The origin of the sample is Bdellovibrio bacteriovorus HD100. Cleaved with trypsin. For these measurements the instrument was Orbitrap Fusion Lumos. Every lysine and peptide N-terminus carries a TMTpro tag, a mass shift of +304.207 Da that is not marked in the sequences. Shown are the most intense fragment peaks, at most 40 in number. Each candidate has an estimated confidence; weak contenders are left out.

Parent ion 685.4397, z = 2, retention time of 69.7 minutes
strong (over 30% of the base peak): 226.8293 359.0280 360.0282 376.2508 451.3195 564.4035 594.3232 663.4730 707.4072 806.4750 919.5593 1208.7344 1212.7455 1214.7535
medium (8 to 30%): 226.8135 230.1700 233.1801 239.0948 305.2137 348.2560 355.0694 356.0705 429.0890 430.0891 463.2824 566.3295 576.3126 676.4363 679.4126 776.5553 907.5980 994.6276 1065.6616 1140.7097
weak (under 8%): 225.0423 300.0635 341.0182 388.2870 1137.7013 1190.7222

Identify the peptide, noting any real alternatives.
ASMIVIK
Confidence: near certain, 99%

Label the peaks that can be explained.
mz,ion
305.2137,whole tag
348.2560,a1
376.2508,b1
451.3195,y1
463.2824,b2
564.4035,y2
566.3295,a3
576.3126,b3-H2O
594.3232,b3
663.4730,y3
676.4363,precursor-H2O++
679.4126,a4
707.4072,b4
776.5553,y4
806.4750,b5
907.5980,y5
919.5593,b6
994.6276,y6

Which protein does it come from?
Uncharacterized protein (Bd1580, Q6MMP6), residues 290 to 296.

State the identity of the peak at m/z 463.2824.
m/z 463.2824, ion b2, the first 2 residues (AS), charge 1+.

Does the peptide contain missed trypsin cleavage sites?
No.

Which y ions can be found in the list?
y1, y2, y3, y4, y5 and y6.